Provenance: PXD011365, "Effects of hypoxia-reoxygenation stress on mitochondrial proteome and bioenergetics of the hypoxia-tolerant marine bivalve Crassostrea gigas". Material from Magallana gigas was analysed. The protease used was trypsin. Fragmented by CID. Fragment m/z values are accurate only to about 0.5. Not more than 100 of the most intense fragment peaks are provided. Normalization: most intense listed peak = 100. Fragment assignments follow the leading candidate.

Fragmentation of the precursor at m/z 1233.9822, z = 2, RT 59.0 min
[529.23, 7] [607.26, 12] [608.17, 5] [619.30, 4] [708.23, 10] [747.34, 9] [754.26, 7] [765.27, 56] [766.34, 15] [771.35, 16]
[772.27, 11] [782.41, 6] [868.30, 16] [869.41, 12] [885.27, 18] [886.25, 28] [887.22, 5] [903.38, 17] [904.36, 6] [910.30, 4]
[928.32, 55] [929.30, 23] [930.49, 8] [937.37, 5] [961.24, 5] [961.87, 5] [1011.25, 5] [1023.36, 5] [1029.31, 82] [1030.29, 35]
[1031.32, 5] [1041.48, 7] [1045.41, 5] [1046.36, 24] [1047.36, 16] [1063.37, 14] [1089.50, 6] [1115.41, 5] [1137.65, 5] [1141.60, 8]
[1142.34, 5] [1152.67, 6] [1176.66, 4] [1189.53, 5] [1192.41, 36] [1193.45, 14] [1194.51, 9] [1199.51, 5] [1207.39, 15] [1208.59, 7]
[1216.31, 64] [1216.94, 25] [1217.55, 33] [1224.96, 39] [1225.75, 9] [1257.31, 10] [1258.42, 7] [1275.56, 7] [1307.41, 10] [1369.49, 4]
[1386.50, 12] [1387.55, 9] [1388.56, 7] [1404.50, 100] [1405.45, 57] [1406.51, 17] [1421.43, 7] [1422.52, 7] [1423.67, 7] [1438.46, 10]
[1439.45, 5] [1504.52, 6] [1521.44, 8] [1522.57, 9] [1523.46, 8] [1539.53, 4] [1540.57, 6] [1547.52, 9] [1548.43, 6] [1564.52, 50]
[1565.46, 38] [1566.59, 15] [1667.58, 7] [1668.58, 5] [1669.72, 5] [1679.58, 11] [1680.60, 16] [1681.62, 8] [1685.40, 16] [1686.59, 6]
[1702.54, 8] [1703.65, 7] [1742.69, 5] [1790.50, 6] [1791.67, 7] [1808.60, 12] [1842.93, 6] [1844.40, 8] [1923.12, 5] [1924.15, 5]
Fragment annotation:
- y5, 607.26
- y6, 708.23
- y7, 765.27
- y8, 928.32
- y9, 1029.31
- y10, 1192.41
- y11, 1307.41
- y12, 1404.50
- y13, 1564.52
- y14, 1679.58
- y17(2+), 1041.48
- b8, 903.38
- b9, 1063.37
- b12, 1438.46
- b13, 1539.53
- b14, 1702.54
- y7-H2O, 747.34
- y8-H2O, 910.30
- y9-H2O, 1011.25
- y12-H2O, 1386.50
- y13-NH3, 1547.52
- y15-NH3, 1790.50
- b5-NH3, 529.23
- b7-NH3, 771.35
- b8-H2O, 885.27
- b8-NH3, 886.25
- b9-H2O, 1045.41
- b9-NH3, 1046.36
- b10-H2O, 1142.34
- b11-H2O, 1257.31
- b12-NH3, 1421.43
- b13-H2O, 1521.44
- b13-NH3, 1522.57
- b15-NH3, 1742.69
- precursor-H2O(2+), 1224.96
- y5 iso1, 608.17
- y7 iso1, 766.34
- b8-NH3 iso1, 887.22
- y8 iso1, 929.30
- y9 iso1, 1030.29
- b9-NH3 iso1, 1047.36
- y10 iso1, 1193.45
- y12-H2O iso1, 1387.55
- y12 iso1, 1405.45
- b12-NH3 iso1, 1422.52
- b12 iso1, 1439.45
- b13-NH3 iso1, 1523.46
- y13-NH3 iso1, 1548.43
- y13 iso1, 1565.46
- b14 iso1, 1703.65
- y15-NH3 iso1, 1791.67
Peptide: QGSLC(+57.02)NQDC(+57.02)PDYTYGTGC(+57.02)NEK, very high
Mods: carbamidomethylation on C5, carbamidomethylation on C9 and carbamidomethylation on C18
Molecular formula: C98H147N29O40S3
Calculated mass: 2465.9522 Da
Precursor mass error: -1.0 ppm
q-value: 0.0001
Observed mass: 2465.950 Da